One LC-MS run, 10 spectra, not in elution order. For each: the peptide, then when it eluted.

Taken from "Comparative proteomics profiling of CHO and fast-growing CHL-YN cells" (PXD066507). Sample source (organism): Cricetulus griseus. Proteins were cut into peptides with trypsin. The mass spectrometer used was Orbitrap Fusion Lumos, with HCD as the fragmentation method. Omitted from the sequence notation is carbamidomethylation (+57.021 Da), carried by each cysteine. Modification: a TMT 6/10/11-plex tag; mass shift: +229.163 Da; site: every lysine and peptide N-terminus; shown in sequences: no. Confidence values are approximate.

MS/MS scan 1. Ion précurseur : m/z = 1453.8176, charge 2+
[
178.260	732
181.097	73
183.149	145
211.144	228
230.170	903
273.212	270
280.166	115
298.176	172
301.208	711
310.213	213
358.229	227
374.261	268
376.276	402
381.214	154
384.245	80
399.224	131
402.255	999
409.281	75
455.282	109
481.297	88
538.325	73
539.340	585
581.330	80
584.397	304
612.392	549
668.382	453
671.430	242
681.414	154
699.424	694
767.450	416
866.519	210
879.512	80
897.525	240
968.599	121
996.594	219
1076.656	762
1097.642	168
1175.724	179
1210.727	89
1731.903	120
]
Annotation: 376.276 -> y1 +K; 539.340 -> y2 +Y; 668.382 -> y3 +E; 767.450 -> y4 +V; 866.519 -> y5 +V; 1076.656 -> y7 +PL; 1175.724 -> y8 +V; 301.208 -> b1 +A; 402.255 -> b2 +T; 612.392 -> b4 +PL; 699.424 -> b5 +S; 897.525 -> b7 +PT; 996.594 -> b8 +V; 1097.642 -> b9 +T; 1210.727 -> b10 +L; 1731.903 -> b15; 384.245 -> b2-H2O; 481.297 -> b3-H2O; 681.414 -> b5-H2O; 879.512 -> b7-H2O; 273.212 -> a1; 374.261 -> a2; 584.397 -> a4; 671.430 -> a5; 968.599 -> a8; 183.149 -> internal-PL-CO; 211.144 -> internal-PL; 280.166 -> internal-PLS-H2O; 298.176 -> internal-PLS; 310.213 -> internal-VPL; 399.224 -> internal-TPLS; 409.281 -> internal-VPLV; 538.325 -> internal-PLVVE; 230.170 -> cleaved tag
Best hit: ATPLSPTVTLSMSTDVPLVVEYK
Probability: 99%
RT: 74.5 min

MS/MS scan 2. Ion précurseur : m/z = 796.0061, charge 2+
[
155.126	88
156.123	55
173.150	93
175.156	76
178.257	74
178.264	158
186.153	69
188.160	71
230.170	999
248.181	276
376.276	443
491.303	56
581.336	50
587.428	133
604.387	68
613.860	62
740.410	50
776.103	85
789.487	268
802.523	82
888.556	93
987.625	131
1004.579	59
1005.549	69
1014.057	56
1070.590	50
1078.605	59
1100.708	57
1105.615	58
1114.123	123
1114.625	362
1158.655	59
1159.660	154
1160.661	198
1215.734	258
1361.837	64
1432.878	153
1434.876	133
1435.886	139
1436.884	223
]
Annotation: 376.276 -> y1 +K; 491.303 -> y2 +D; 604.387 -> y3 +L; 802.523 -> y5 +VV; 1004.579 -> y7 +SD; 587.428 -> b1 +K; 789.487 -> b3 +SD; 888.556 -> b4 +V; 987.625 -> b5 +V; 1100.708 -> b6 +L; 1215.734 -> b7 +D; 230.170 -> cleaved tag
Best hit: KSDVVLDK
Probability: 99%
RT: 43.4 min

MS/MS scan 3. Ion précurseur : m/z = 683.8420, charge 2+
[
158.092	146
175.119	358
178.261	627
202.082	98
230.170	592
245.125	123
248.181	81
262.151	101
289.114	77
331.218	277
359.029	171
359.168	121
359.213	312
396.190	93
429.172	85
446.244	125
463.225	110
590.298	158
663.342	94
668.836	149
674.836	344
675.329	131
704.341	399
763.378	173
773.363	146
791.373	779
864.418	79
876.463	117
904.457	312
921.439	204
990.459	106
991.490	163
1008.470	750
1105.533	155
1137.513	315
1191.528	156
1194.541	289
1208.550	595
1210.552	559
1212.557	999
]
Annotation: 175.119 -> y1 +R; 262.151 -> y2 +S; 463.225 -> y4 +SN; 663.342 -> y6 +SL; 864.418 -> y8 +SN; 921.439 -> y9 +G; 1008.470 -> y10 +S; 359.213 -> b1 +E; 446.244 -> b2 +S; 590.298 -> b4 +GS; 704.341 -> b5 +N; 791.373 -> b6 +S; 904.457 -> b7 +L; 991.490 -> b8 +S; 1105.533 -> b9 +N; 158.092 -> y1-NH3; 245.125 -> y2-NH3; 359.168 -> y3-NH3; 990.459 -> y10-H2O; 773.363 -> b6-H2O; 331.218 -> a1; 763.378 -> a6; 876.463 -> a7; 674.836 -> precursor-H2O 2+; 675.329 -> precursor-NH3 2+; 202.082 -> internal-SN; 289.114 -> internal-SNS; 230.170 -> cleaved tag
Best hit: ESGSNSLSNSR
Probability: 99%
RT: 19.9 min

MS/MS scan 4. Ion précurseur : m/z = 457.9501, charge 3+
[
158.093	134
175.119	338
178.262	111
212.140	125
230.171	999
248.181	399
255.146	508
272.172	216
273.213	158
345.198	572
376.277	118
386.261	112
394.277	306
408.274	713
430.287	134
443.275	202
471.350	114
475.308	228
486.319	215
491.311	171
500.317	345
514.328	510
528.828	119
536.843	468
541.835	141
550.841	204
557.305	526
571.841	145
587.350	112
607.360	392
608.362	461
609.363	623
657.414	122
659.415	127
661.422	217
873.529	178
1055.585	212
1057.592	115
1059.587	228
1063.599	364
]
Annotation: 175.119 -> y1 +R; 272.172 -> y2 +P; 557.305 -> y5 +PST; 514.328 -> y7 2+ +LK; 345.198 -> b1 +D; 408.274 -> b3 2+ +LK; 500.317 -> b5 2+ +PS; 550.841 -> b6 2+ +T; 158.093 -> y1-NH3; 255.146 -> y2-NH3; 491.311 -> b5-H2O 2+; 541.835 -> b6-H2O 2+; 430.287 -> a2; 230.171 -> cleaved tag
Best hit: DLKPSTPR
Probability: 99%
RT: 31.7 min

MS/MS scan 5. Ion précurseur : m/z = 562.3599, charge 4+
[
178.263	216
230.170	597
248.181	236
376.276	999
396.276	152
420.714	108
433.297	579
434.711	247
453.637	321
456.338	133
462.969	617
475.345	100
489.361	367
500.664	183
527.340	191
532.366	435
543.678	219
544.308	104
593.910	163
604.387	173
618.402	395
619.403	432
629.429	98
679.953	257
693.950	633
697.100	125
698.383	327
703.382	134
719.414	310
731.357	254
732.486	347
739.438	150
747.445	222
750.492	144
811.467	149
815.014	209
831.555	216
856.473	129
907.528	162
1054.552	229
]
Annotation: 376.276 -> y1 +K; 489.361 -> y2 +L; 618.402 -> y3 +E; 747.445 -> y4 +E; 593.910 -> b4 2+; 396.276 -> b4 3+; 629.429 -> b5 2+ +A; 693.950 -> b6 2+ +E; 462.969 -> b6 3+; 750.492 -> b7 2+ +L; 500.664 -> b7 3+; 815.014 -> b8 2+ +E; 543.678 -> b8 3+; 230.170 -> cleaved tag
Best hit: KKLEAELEELK
Probability: 99%
RT: 59.9 min

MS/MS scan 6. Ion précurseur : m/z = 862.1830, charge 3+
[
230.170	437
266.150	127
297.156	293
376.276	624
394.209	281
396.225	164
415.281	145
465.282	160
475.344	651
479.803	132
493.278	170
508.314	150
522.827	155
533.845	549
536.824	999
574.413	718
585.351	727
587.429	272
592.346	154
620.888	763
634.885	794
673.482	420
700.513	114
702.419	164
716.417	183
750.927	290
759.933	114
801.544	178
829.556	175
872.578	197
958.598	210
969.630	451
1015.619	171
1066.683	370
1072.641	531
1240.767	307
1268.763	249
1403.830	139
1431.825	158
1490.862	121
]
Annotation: 376.276 -> y1 +K; 475.344 -> y2 +V; 574.413 -> y3 +V; 673.482 -> y4 +V; 801.544 -> y5 +Q; 872.578 -> y6 +A; 969.630 -> y7 +P; 1066.683 -> y8 +P; 533.845 -> y8 2+; 587.429 -> b1 +K; 700.513 -> b2 +L; 829.556 -> b3 +E; 415.281 -> b3 2+; 958.598 -> b4 +E; 479.803 -> b4 2+; 1015.619 -> b5 +G; 508.314 -> b5 2+; 1072.641 -> b6 +G; 536.824 -> b6 2+; 585.351 -> b7 2+ +P; 1268.763 -> b8 +V; 634.885 -> b8 2+; 1431.825 -> b9 +Y; 716.417 -> b9 2+; 759.933 -> b10 2+ +S; 750.927 -> b10-H2O 2+; 1240.767 -> a8; 1403.830 -> a9; 266.150 -> internal-PPA; 297.156 -> internal-PAQ; 394.209 -> internal-PPAQ; 396.225 -> internal-PAQV; 493.278 -> internal-PPAQV; 592.346 -> internal-PPAQVV; 230.170 -> cleaved tag
Best hit: KLEEGGPVYSPPAQVVVK
Probability: 99%
RT: 54.2 min

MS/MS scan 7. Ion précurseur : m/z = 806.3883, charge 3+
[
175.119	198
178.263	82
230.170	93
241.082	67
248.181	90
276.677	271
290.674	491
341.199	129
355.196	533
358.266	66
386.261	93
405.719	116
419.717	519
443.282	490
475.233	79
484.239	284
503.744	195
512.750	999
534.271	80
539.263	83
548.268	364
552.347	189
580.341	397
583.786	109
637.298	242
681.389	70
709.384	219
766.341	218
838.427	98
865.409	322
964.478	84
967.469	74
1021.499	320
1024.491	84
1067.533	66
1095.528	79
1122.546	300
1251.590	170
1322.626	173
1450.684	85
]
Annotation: 175.119 -> y1 +R; 637.298 -> y5; 766.341 -> y6 +E; 865.409 -> y7 +V; 964.478 -> y8 +V; 1021.499 -> y9 +G; 1122.546 -> y10 +T; 1251.590 -> y11 +E; 1322.626 -> y12 +A; 1450.684 -> y14 +GA; 386.261 -> b2 +GV; 443.282 -> b3 +G; 580.341 -> b4 +H; 290.674 -> b4 2+; 709.384 -> b5 +E; 355.196 -> b5 2+; 838.427 -> b6 +E; 419.717 -> b6 2+; 967.469 -> b7 +E; 484.239 -> b7 2+; 1024.491 -> b8 +G; 512.750 -> b8 2+; 1095.528 -> b9 +A; 548.268 -> b9 2+; 583.786 -> b10 2+ +A; 475.233 -> b7-H2O 2+; 503.744 -> b8-H2O 2+; 539.263 -> b9-H2O 2+; 358.266 -> a2; 552.347 -> a4; 681.389 -> a5; 1067.533 -> a9; 230.170 -> cleaved tag
Best hit: GVGHEEEGAAETGVVETTMER
Probability: 99%
RT: 45.3 min

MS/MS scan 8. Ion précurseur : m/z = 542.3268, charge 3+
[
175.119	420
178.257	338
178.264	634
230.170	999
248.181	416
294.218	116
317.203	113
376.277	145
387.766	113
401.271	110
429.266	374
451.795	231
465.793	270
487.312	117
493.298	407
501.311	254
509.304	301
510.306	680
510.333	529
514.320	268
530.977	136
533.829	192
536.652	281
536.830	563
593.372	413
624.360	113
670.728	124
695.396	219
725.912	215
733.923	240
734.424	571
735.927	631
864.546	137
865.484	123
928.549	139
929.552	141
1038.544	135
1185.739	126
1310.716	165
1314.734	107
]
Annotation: 175.119 -> y1 +R; 624.360 -> y5; 695.396 -> y6 +A; 1038.544 -> y9 +NTQ; 294.218 -> b1 2+ +K; 465.793 -> b4 2+ +NTQ; 501.311 -> b5 2+ +A; 536.830 -> b6 2+ +A; 1185.739 -> b7 +L; 593.372 -> b7 2+; 536.652 -> precursor-NH3 3+; 230.170 -> cleaved tag
Best hit: KNTQAALHQR
Probability: 99%
RT: 20.9 min

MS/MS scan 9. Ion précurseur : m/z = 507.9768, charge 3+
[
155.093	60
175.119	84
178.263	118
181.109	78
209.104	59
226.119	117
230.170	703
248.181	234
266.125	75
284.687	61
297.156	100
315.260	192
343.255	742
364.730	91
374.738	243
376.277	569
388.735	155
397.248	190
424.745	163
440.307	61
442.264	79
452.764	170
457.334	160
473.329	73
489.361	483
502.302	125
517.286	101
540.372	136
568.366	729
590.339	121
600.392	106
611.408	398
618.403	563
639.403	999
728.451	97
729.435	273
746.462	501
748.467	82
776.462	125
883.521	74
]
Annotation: 376.277 -> y1 +K; 489.361 -> y2 +L; 618.403 -> y3 +E; 746.462 -> y4 +Q; 883.521 -> y5 +H; 442.264 -> y5 2+; 590.339 -> y8 2+ +PQA; 343.255 -> b1 +L; 440.307 -> b2 +P; 568.366 -> b3 +Q; 639.403 -> b4 +A; 776.462 -> b5 +H; 388.735 -> b5 2+; 452.764 -> b6 2+ +Q; 517.286 -> b7 2+ +E; 600.392 -> y3-H2O; 728.451 -> y4-H2O; 729.435 -> y4-NH3; 364.730 -> y4-H2O 2+; 315.260 -> a1; 540.372 -> a3; 611.408 -> a4; 748.467 -> a5; 502.302 -> precursor-NH3 3+; 181.109 -> internal-AH-CO; 209.104 -> internal-AH; 226.119 -> internal-PQ; 266.125 -> internal-HQ; 297.156 -> internal-PQA; 230.170 -> cleaved tag
Best hit: LPQAHQELK
Probability: 99%
RT: 39.8 min

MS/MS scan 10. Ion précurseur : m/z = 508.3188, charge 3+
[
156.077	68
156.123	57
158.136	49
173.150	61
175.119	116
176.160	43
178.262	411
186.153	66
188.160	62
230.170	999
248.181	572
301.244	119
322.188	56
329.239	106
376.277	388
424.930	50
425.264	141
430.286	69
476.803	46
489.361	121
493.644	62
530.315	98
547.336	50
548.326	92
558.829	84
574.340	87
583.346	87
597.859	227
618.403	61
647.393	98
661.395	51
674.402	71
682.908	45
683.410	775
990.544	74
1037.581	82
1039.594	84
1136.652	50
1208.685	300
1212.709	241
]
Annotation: 376.277 -> y1 +K; 548.326 -> y3 +GD; 547.336 -> y6 2+ +TSK; 597.859 -> y7 2+ +T; 329.239 -> b1 +V; 430.286 -> b2 +T; 574.340 -> b7 2+; 530.315 -> y3-H2O; 301.244 -> a1; 230.170 -> cleaved tag
Best hit: VTTSKGDK
Probability: 98%
RT: 29.3 min